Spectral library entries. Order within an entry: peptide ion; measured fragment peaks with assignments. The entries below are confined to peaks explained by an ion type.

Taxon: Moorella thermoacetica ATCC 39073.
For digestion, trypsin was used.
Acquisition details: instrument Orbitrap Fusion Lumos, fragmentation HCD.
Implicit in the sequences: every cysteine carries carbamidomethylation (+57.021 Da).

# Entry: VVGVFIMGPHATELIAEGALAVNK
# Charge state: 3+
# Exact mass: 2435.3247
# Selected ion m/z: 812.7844
        idx Product m/z   Abund (%)  annotation
===============================================
          1     110.071         5.6       Imm-H
          2     120.081        15.2       Imm-F
          3     129.103        20.8     y1-H2O+
          4     147.113         9.8         y1+
          5     171.150       100.0         a2+
          6     199.144        44.6         b2+
          7     242.151         8.2 internal GAL
          8     244.131         7.6     y2-NH3+
          9     256.166        65.7         b3+
         10     258.109        10.1 internal AEG
         11     261.156        43.2         y2+
         12     304.166        19.7 internal GVF
         13     313.190         6.0 internal GALA
         14     327.239        26.8         a4+
         15     355.234         9.5         b4+
         16     360.225        22.7         y3+
         17     403.236         7.8 internal VGVF
         18     417.251         6.8 internal GVFI
         19     431.262        27.5         y4+
         20     544.349        11.9         y5+
         21     615.388         7.0         b6+
         22     672.406        24.7         y7+
         23     801.452        15.6         y8+
         24     845.967         6.9       y17++
         25     872.486        35.3         y9+
         26     911.480        16.9       b18++
         27     968.031         8.0       y19++
         28     985.576        10.9        y10+
         29    1041.561        20.8       y20++
         30    1042.058        34.3   y20++ 13C
         31    1119.608        27.0       y22++
         32    1120.103        44.6   y22++ 13C
         33    1227.694         6.9        y12+
         34    1328.734        12.7        y13+
         35    1399.773         9.5        y14+
         36    1690.908         7.2        y17+
Confidence in the match: 99%

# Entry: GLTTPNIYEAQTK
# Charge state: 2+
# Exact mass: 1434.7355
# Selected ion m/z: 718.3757
        idx Product m/z   Abund (%)  annotation
===============================================
          1     129.102        11.2     y1-H2O+
          2     130.086         6.9     y1-NH3+
          3     136.076        15.4       Imm-Y
          4     143.118        33.5         a2+
          5     147.113         6.6         y1+
          6     171.113        17.8         b2+
          7     185.092        37.3 internal TT-H2O
          8     203.103         4.7 internal TT
          9     212.103        27.9 internal PN
         10     248.160        13.1         y2+
         11     254.150        27.8     b3-H2O+
         12     272.159        12.4         b3+
         13     325.186        15.2 internal PNI
         14     355.198        27.4     b4-H2O+
         15     358.210         4.8     y3-H2O+
         16     359.196         5.2     y3-NH3+
         17     447.258        22.2         y4+
         18     532.275        23.5        y9++
         19     576.299        19.0         y5+
         20     617.296         8.4 internal PNIYE
         21     688.333        11.0 internal PNIYEA
         22     739.363        42.4         y6+
         23     852.451        18.9         y7+
         24     966.491        20.1         y8+
         25    1045.531         6.8     y9-H2O+
         26    1046.517         6.1     y9-NH3+
         27    1063.542       100.0         y9+
         28    1164.596         9.5        y10+
         29    1265.636         6.0        y11+
Confidence in the match: 99%

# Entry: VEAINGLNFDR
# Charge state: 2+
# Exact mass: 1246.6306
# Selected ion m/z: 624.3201
        idx Product m/z   Abund (%)  annotation
===============================================
          1     120.081        14.1       Imm-F
          2     157.134        19.5 internal AI-CO
          3     175.120        24.1         y1+
          4     185.129        14.0 internal AI
          5     201.087         4.1 internal EA
          6     201.123        36.5         a2+
          7     229.118        63.7         b2+
          8     285.156         4.1 internal ING
          9     290.149        11.7         y2+
         10     300.156        49.7         b3+
         11     437.216         5.7         y3+
         12     551.257        15.7         y4+
         13     664.343         7.6         y5+
         14     721.364        37.4         y6+
         15     818.379        12.0     y7-NH3+
         16     835.406       100.0         y7+
         17     931.467         4.2     y8-NH3+
         18     948.492        32.7         y8+
         19    1002.503         8.2     y9-NH3+
         20    1019.528        69.5         y9+
         21    1148.566        19.3        y10+
Confidence in the match: 90%

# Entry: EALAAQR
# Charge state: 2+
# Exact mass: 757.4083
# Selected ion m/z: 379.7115
        idx Product m/z   Abund (%)  annotation
===============================================
          1     157.134        21.8 internal AL-CO
          2     158.093        18.9     y1-NH3+
          3     173.092        23.4         a2+
          4     175.119        84.1         y1+
          5     183.077        13.9     b2-H2O+
          6     185.129        10.4 internal AL
          7     200.104         7.5 internal AQ
          8     201.087        17.7         b2+
          9     286.151        15.7     y2-NH3+
         10     296.161        10.9     b3-H2O+
         11     303.178        17.2         y2+
         12     357.188         9.9     y3-NH3+
         13     374.215        66.2         y3+
         14     428.225         8.0     y4-NH3+
         15     445.252       100.0         y4+
         16     558.338        34.7         y5+
Confidence in the match: 99%

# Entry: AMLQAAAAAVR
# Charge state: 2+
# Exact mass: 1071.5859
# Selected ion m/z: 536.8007
        idx Product m/z   Abund (%)  annotation
===============================================
          1     175.090        29.6         a2+
          2     175.118        11.1         y1+
          3     203.085        26.9         b2+
          4     242.150        24.1 internal AAV
          5     316.169         8.7         b3+
          6     416.265        12.7         y4+
          7     487.301        21.8         y5+
          8     558.337        48.4         y6+
          9     629.374       100.0         y7+
         10     740.408        15.5     y8-NH3+
         11     757.433        64.5         y8+
         12     870.517        33.4         y9+
Confidence in the match: 99%